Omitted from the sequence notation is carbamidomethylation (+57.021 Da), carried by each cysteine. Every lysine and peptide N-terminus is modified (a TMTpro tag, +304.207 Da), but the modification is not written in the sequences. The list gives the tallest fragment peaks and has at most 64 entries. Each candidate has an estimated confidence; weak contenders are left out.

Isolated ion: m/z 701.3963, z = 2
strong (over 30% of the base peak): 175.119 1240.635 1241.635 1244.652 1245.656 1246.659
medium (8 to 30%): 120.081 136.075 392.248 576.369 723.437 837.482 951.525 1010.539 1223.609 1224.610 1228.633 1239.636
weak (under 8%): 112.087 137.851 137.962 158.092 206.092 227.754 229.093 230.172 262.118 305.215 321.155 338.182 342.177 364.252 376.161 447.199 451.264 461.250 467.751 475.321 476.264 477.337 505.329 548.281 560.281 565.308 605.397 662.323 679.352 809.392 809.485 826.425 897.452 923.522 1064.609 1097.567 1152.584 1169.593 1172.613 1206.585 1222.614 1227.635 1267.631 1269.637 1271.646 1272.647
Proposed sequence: SLAFNNIYR (99%)
Modified residues: only the fixed ones; Chemical formula: C58[13C]7H101N15[15N]2O17; Monoisotopic mass: 1400.7737 Da; Share of listed intensity explained: 33%; Backbone bonds with an ion: 8 of 8; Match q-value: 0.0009; Protein match: DNA-dependent protein kinase catalytic subunit (PRKDC, P78527); Location: 1079-1087; Species: Homo sapiens; Termini: one end was not made by the enzyme; Order taken from the database: none
Ion assignments:
* 175.119 = y_1 +R
* 338.182 = y_2 +Y
* 451.264 = y_3 +I
* 565.308 = y_4 +N
* 679.352 = y_5 +N
* 826.425 = y_6 +F
* 897.452 = y_7 +A
* 1010.539 = y_8 +L
* 392.248 = b_1 +S
* 505.329 = b_2 +L
* 576.369 = b_3 +A
* 723.437 = b_4 +F
* 837.482 = b_5 +N
* 951.525 = b_6 +N
* 1064.609 = b_7 +I
* 158.092 = y_1-NH3
* 321.155 = y_2-NH3
* 548.281 = y_4-NH3
* 662.323 = y_5-NH3
* 809.392 = y_6-NH3
* 364.252 = a_1
* 477.337 = a_2
* 809.485 = a_5
* 923.522 = a_6
* 342.177 = int. NNI
* 376.161 = int. FNN
* 447.199 = int. AFNN
* 112.087 = R-NH3 immonium
* 120.081 = F immonium
* 136.075 = Y immonium
* 305.215 = intact tag

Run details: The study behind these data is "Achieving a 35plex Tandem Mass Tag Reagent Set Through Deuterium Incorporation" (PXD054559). Sample origin: Homo sapiens. Cell lysis in 8 M urea/EPPS, reduction (TCEP), alkylation (iodoacetamide), chloroform-methanol precipitation, Lys-C/trypsin digestion, TMTpro/TMTproD labelling with bridge channel, pooling, Sep-Pak desalting; Orbitrap Exploris 480 / Eclipse LC-MS/MS. Experimental condition: material: cells. Proteolytic enzyme: trypsin. Note that fragmentation was by HCD.